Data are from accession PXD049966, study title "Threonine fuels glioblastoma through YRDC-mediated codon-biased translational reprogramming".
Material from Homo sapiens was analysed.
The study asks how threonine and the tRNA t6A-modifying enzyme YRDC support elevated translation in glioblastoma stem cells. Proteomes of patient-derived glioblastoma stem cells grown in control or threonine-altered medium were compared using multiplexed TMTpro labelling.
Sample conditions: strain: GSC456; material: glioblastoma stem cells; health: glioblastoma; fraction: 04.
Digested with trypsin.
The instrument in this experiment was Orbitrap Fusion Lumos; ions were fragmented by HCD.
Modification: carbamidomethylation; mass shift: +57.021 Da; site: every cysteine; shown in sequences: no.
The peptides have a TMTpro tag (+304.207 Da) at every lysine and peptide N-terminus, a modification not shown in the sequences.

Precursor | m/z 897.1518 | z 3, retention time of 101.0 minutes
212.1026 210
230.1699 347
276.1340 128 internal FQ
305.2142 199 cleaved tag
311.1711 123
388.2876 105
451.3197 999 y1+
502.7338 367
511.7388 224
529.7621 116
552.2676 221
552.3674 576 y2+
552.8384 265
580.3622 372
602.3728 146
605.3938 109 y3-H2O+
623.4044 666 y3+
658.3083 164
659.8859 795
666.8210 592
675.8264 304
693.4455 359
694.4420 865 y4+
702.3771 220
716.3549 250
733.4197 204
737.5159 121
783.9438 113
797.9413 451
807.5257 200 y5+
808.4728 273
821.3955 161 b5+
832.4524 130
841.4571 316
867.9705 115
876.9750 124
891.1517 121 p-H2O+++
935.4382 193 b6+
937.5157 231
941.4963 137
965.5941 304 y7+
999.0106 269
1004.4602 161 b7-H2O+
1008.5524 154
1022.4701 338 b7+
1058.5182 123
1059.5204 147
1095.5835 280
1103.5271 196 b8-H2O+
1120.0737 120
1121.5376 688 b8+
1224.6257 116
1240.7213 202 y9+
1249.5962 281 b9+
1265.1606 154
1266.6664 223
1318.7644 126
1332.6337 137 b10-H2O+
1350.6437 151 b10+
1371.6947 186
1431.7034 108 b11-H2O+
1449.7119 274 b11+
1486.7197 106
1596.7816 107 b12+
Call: DETGNNSVQTVFQGTLAATK (99%)
Theoretical neutral mass: 2688.4216 Da
Matched intensity: 43%
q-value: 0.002
Protein match: E3 ubiquitin-protein ligase RNF213 (RNF213, Q63HN8)
Organism: Homo sapiens
Precursor neutral mass: 2688.434 Da
Residues the ladder does not order: D1-N5, G14-T15
Likely also present: KFGYVDFESAEDLEK [z=3] - y2+ 580.3622, y3+ 693.4455, y4+ 808.4728, y5+ 937.5157, y6+ 1008.5524, y7+ 1095.5835, y8+ 1224.6257, b6+ 1318.7644, y9+ 1371.6947, y10+ 1486.7197